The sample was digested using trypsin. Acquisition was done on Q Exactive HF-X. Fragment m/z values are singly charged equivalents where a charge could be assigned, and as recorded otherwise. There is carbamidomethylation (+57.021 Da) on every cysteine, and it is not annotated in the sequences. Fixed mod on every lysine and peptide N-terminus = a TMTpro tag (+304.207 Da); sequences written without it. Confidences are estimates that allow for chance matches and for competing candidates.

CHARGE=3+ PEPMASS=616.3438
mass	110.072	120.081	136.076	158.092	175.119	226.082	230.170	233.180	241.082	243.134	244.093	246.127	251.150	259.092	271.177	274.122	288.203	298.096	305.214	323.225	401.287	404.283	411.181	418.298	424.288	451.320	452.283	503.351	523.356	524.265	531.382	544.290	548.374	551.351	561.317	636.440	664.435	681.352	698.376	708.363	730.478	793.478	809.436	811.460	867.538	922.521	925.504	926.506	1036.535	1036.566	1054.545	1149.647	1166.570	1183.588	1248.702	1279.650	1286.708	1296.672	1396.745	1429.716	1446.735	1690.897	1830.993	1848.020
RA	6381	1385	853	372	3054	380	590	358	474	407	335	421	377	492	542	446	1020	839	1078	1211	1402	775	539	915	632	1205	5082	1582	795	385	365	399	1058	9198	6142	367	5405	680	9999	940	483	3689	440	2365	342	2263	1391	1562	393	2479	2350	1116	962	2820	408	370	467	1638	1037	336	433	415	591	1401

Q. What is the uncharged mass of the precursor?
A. From (m/z − 1.00728) × 3 we get 1846.010 Da.

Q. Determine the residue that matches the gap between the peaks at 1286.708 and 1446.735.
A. The match is cysteine (C) with carbamidomethylation: gap 160.027, residue mass 160.031.

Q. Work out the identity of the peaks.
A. 175.119 is y1 +R; 288.203 is y2 +I; 401.287 is y3 +I; 561.317 is y4 +C; 698.376 is y5 +H; 811.460 is y6 +L; 925.504 is y7 +N; 1054.545 is y8 +E; 1183.588 is y9 +E; 1296.672 is y10 +I; 452.283 is b1 +F; 551.351 is b2 +V; 664.435 is b3 +I; 793.478 is b4 +E; 922.521 is b5 +E; 1036.566 is b6 +N; 1149.647 is b7 +L; 1286.708 is b8 +H; 1446.735 is b9 +C; 158.092 is y1-NH3; 271.177 is y2-NH3; 544.290 is y4-NH3; 681.352 is y5-NH3; 1036.535 is y8-H2O; 1166.570 is y9-NH3; 1279.650 is y10-NH3; 1429.716 is b9-NH3; 424.288 is a1; 523.356 is a2; 636.440 is a3; 226.082 is int EN-H2O; 241.082 is int EE-H2O; 243.134 is int IE; 244.093 is int EN; 246.127 is int CI-CO; 251.150 is int LH; 259.092 is int EE; 274.122 is int CI; 298.096 is int HC; 411.181 is int LHC; 524.265 is int LHCI; 110.072 is Imm-H; 120.081 is Imm-F; 305.214 is cleaved tag; 926.506 is y7 iso1

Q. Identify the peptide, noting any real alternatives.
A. FVIEENLHCIIR
Match confidence: near certain
Runners-up: n/a

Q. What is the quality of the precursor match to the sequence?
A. The mass error is 0.0 ppm, as the calculated m/z is 616.3438.